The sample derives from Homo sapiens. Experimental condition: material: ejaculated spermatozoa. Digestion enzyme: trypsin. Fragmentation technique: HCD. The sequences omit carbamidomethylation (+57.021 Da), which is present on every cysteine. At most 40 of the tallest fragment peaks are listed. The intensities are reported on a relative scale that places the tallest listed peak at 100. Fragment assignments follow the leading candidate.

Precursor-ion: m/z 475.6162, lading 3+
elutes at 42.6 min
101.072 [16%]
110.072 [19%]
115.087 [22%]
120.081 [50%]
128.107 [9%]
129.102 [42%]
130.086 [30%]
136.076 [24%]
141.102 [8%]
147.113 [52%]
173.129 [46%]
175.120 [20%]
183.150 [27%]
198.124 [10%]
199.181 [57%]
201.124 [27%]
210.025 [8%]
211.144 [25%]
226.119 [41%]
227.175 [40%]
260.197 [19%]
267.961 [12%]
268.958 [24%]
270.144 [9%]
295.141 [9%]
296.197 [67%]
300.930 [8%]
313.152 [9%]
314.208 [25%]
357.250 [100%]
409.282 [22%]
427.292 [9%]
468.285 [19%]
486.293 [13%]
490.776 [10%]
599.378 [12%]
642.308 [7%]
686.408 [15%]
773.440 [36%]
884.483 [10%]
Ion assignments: 357.250 is y3; 296.197 is b3-H2O; 199.181 is a2; 147.113 is y1; 173.129 is LS-CO internal; 129.102 is y1-H2O; 226.119 is PQ internal; 227.175 is b2; 773.440 is y7; 130.086 is y1-NH3; 183.150 is IP-CO internal; 201.124 is LS internal; 211.144 is IP internal; 314.208 is b3; 409.282 is b4-H2O; 260.197 is y2; 468.285 is y4-H2O; 101.072 is immonium Q; 686.408 is y6; 486.293 is y4; 599.378 is y5; 198.124 is PQ-CO internal; 490.776 is y9-H2O^2+; 313.152 is PQS internal; 427.292 is b4; 295.141 is PQS-H2O internal; 642.308 is PQSSLE internal
Leading candidate: ILSIPQSSLEPLK
Certainty: 99%
Elemental formula: C65H113N15O20
Error: -1.3 ppm
Matched intensity: 78%
Bond coverage: 10 of 12
From protein: Long-chain-fatty-acid--CoA ligase ACSBG2 (ACSBG2, Q5FVE4)
Protein positions: 167-179
Species: Homo sapiens
Precursor neutral mass: 1423.827 Da
Residues whose order the peaks leave open: P5-Q6